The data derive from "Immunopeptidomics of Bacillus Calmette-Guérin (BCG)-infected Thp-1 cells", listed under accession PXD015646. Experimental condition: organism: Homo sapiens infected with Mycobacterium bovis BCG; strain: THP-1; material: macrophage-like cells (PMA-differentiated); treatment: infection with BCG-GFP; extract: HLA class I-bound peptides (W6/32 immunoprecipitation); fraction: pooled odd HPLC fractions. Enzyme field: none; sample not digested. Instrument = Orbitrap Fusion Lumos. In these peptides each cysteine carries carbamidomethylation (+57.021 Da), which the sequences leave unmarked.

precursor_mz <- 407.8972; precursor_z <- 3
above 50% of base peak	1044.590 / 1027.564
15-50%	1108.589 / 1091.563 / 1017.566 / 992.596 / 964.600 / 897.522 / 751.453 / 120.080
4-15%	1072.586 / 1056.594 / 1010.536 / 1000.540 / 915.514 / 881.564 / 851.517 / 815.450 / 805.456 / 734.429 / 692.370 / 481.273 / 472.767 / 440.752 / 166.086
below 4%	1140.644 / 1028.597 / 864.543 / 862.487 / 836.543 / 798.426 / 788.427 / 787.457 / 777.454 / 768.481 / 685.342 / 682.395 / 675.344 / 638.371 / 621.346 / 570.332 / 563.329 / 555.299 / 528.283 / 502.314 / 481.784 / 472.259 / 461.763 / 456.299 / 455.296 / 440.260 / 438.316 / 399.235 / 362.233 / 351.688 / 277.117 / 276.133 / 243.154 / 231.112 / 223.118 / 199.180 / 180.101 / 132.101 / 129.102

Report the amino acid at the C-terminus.
F (phenylalanine).

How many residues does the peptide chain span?
The peptide is 9 residues long.

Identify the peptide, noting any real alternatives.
{"LM[Oxidation]RIERLQF": 0.99}

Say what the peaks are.
y8-CH4SO+ at 1044.590 | y8+ at 1108.589 | y8-NH3+ at 1091.563 | b8-CH4SO+ at 992.596 | F immonium at 120.080 | b6-CH4SO+ at 751.453 | y1+ at 166.086 | b6+ at 815.450 | b8+ at 1056.594 | y7-NH3++ at 472.767 | y5+ at 692.370 | y6+ at 805.456 | y2-NH3+ at 277.117 | a8+ at 1028.597 | b7-CH4SO+ at 864.543 | y6-NH3+ at 788.427 | y5-NH3+ at 675.344 | b6-NH3+ at 798.426 | y4+ at 563.329 | a6+ at 787.457 | y2-H2O+ at 276.133 | RIE internal at 399.235